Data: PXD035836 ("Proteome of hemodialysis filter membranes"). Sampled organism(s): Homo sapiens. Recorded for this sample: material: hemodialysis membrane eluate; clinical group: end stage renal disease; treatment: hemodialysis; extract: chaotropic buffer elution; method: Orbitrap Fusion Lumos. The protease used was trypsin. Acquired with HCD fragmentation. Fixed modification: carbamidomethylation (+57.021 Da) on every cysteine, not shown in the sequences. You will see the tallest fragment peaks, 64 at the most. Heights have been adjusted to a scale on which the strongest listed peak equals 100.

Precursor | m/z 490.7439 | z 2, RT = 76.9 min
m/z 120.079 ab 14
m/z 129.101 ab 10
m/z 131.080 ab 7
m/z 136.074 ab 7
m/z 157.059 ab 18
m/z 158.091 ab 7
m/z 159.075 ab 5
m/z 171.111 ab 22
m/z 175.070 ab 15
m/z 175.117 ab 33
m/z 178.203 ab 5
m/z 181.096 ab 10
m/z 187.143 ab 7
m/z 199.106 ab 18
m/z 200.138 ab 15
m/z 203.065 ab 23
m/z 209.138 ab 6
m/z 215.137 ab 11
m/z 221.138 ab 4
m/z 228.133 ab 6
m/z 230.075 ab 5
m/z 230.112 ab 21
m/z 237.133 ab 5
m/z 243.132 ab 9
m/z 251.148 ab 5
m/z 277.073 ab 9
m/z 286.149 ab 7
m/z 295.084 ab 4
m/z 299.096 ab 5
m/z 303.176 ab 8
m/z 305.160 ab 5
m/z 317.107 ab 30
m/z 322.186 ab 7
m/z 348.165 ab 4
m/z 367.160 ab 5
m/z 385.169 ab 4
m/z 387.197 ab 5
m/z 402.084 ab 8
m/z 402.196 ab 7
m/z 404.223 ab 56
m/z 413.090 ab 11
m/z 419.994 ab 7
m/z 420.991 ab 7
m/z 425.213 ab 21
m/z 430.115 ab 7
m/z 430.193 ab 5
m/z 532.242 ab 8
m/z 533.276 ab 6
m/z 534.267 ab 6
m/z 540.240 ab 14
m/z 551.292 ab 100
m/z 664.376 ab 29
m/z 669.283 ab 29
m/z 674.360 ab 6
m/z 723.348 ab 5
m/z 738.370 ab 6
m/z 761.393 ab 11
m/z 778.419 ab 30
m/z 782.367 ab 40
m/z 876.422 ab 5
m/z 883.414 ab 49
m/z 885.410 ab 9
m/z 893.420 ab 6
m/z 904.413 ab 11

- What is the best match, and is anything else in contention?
  SDNLFTQR
Confidence in the match: 99%

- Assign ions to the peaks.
  175.12 y1, 303.18 y2, 404.22 y3, 551.29 y4, 664.38 y5, 778.42 y6, 203.07 b2, 317.11 b3, 430.19 b4, 158.09 y1-NH3, 286.15 y2-NH3, 387.20 y3-NH3, 533.28 y4-H2O, 534.27 y4-NH3, 761.39 y6-NH3, 876.42 y7-NH3, 299.10 b3-H2O, 175.07 a2, 402.20 a4, 200.14 NL-CO internal, 228.13 NL internal, 230.08 DN internal, 230.11 TQ internal, 120.08 Imm-F